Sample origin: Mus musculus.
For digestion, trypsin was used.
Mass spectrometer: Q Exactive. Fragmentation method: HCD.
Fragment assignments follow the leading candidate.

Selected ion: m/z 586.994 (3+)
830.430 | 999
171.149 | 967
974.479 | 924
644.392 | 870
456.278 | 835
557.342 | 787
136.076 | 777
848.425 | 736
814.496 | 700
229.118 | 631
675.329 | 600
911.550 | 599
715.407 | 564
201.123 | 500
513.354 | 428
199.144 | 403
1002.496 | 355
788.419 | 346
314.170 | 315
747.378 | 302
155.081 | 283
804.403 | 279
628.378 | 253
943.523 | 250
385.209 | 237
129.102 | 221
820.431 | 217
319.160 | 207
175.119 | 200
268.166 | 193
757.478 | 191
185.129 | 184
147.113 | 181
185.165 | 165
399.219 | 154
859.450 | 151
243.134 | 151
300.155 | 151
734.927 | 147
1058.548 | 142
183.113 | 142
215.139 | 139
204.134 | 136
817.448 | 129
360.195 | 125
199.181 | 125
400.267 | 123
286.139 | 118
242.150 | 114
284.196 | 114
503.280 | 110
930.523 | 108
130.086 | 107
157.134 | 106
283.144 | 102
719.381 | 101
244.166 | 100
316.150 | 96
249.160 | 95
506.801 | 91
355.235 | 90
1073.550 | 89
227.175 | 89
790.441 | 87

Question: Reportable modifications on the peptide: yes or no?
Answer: No.

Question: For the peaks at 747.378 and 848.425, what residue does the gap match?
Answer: Subtraction gives 101.047, which matches the residue mass of threonine (T) (101.048).

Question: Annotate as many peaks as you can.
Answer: 147.113 = y1 +K, 244.166 = y2 +P, 400.267 = y3 +R, 513.354 = y4 +I, 644.392 = y5 +M, 757.478 = y6 +L, 814.496 = y7 +G, 911.550 = y8 +P, 456.278 = y8^2, 506.801 = y9^2 +T, 747.378 = b6, 848.425 = b7 +T, 1002.496 = b9 +PG, 129.102 = y1-H2O, 130.086 = y1-NH3, 719.381 = a6, 820.431 = a7, 268.166 = internal-PGL, 136.076 = Imm-Y

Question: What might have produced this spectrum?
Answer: YQDRLATPGLMIRPK (confidence 99%)
Further peaks fit a co-eluting peptide: LDIDSAPITAR/2 at m/z 586.32, with 175.119 = y1, 229.118 = b2, 557.342 = y5, 628.378 = y6, 715.407 = y7, 943.523 = y9, 1058.548 = y10